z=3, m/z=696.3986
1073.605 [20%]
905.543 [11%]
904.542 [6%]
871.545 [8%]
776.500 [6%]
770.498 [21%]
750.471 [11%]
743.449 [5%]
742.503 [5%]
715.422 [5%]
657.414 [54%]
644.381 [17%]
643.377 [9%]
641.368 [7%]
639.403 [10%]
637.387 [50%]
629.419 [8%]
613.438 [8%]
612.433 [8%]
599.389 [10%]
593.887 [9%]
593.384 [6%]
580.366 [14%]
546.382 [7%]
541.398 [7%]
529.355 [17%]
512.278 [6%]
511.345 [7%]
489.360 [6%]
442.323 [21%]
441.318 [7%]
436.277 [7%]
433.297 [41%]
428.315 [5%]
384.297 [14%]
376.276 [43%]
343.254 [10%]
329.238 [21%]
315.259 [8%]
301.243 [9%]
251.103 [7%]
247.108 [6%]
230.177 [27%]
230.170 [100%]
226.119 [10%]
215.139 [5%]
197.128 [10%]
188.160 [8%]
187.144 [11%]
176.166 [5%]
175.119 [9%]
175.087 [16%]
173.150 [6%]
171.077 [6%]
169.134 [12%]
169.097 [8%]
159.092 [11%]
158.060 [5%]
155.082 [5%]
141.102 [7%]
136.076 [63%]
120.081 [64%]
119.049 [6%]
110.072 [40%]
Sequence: (+229.16)-VLSQLTSDYTIGFGK(+229.16) - near certain
Mods: a TMT 6/10/11-plex tag on the N-terminus and a TMT 6/10/11-plex tag on K15
Elemental formula: C90[13C]8H157N19[15N]2O28
Monoisotopic mass: 2086.1716 Da
Precursor mass error: +1.1 ppm
Intensity explained: 62%
Cleavages seen: 12 of 14
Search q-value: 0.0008
Source protein: Integrin beta-4 (ITGB4, P16144)
Location: 159-173
Protein's organism: Homo sapiens
Neutral mass: 2086.174 Da
Residues whose order the peaks leave open: S7-D8, Y9-T10
Labelled peaks:
120.081,F immonium
136.076,Y immonium
187.144,LT-CO internal
197.128,LT-H2O internal
215.139,LT internal
230.170,tag ion
301.243,a1
329.238,b1
376.276,y1
433.297,y2
442.323,b2
511.345,b3-H2O
529.355,b3
580.366,y3
629.419,a4
637.387,y4
639.403,b4-H2O
657.414,b4
742.503,a5
750.471,y5
770.498,b5
871.545,b6
1073.605,b8

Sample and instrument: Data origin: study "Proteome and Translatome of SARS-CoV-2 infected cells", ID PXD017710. The sample was obtained from Homo sapiens. Sample conditions: run type: fraction series; material: cells; fraction: 7. The protease used was trypsin. Instrument and fragmentation method: Q Exactive HF, HCD.